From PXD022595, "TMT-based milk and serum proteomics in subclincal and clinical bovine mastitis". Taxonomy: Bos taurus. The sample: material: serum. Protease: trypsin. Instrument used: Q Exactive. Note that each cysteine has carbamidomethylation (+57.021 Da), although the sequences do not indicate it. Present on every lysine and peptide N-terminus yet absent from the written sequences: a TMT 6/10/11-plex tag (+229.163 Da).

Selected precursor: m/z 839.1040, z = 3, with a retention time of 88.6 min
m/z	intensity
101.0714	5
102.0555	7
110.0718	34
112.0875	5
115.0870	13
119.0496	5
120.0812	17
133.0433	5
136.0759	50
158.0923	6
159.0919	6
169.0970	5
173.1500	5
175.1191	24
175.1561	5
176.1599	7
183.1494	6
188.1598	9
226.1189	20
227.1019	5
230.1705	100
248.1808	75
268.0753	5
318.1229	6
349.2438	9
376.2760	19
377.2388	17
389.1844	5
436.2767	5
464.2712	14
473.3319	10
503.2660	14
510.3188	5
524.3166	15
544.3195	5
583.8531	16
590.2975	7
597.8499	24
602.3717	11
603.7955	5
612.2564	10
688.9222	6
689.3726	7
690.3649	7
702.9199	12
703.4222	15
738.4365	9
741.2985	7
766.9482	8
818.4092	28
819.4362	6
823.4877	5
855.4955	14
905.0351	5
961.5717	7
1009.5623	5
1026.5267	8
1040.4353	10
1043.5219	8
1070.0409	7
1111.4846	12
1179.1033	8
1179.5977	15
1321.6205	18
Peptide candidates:
1. FSPEKFPLAGLEENYCR 0.99
Formula: C109[13C]8H177N25[15N]2O32S
Monoisotopic mass: 2514.2983 Da
Error: -3.2 ppm
Bond coverage: 13 of 16
Protein match: Plasminogen (PLG, P06868)
Location: 144-160
Precursor neutral mass: 2514.290 Da
Order taken from the database: P3-E4, P7-L8, Y15-C16
What each peak is: y1 = 175.1191, y4 = 612.2564, y5 = 741.2985, y9 = 1111.4846, y11 = 1321.6205, y15++ = 1026.5267, y16++ = 1070.0409, b1 = 377.2388, b2 = 464.2712, b4 = 690.3649, b5++ = 524.3166, b6++ = 597.8499, b8++ = 702.9199, b9++ = 738.4365, b10++ = 766.9482, b11++ = 823.4877, b14++ = 1009.5623, y1-NH3 = 158.0923, y2-NH3 = 318.1229, a1 = 349.2438, a2 = 436.2767, E immonium = 102.0555, R-NH3 immonium = 112.0875, F immonium = 120.0812, C(cam) immonium = 133.0433, Y immonium = 136.0759, intact tag = 230.1705, b8++ iso1 = 703.4222